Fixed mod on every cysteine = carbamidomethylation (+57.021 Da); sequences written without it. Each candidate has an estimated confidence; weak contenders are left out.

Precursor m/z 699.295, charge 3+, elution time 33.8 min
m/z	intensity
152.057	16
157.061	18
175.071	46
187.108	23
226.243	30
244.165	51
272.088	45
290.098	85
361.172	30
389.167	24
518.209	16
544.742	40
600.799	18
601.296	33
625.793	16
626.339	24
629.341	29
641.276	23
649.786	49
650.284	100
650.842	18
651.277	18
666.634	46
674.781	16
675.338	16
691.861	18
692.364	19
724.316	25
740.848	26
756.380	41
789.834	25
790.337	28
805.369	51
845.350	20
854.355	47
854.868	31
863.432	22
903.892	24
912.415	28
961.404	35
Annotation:
244.165: y2 +PK
674.781: y11++
724.316: y12++ +V
789.834: y13++ +M
854.355: y14++ +E
903.892: y15++ +V
961.404: y16++ +D
641.276: y16+++
175.071: b2 +SS
290.098: b3 +D
389.167: b4 +V
518.209: b5 +E
625.793: y11-H3PO4++
740.848: y13-H3PO4++
805.369: y14-H3PO4++
912.415: y16-H3PO4++
157.061: b2-H2O
272.088: b3-H2O
361.172: a4
666.634: precursor-H3PO4+++
790.337: y13++ isotope
Leading candidate: SSDVEMVDAEKS(+79.97)S(+79.97)AKQPK (90%)
PTMs: phosphorylation on S12 and phosphorylation on S13 | Elemental formula: C79H136N22O38P2S | Backbone bonds with an ion: 7 of 17 | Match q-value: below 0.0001 | Measured neutral mass: 2094.863 Da | Order not fixed by the main ion series: D8-Q16, P17-K18

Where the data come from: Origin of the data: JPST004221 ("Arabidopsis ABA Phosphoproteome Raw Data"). Species of origin: Arabidopsis thaliana. Sample details: strain: Col-0; genotype: wild type; material: root; treatment: abscisic acid (ABA); dose: 50 µM; time: 0 min; extract: phosphopeptide enrichment (HAMMOC). The peptides result from digestion with trypsin. MS2 spectra: HCD, acquired on Q Exactive.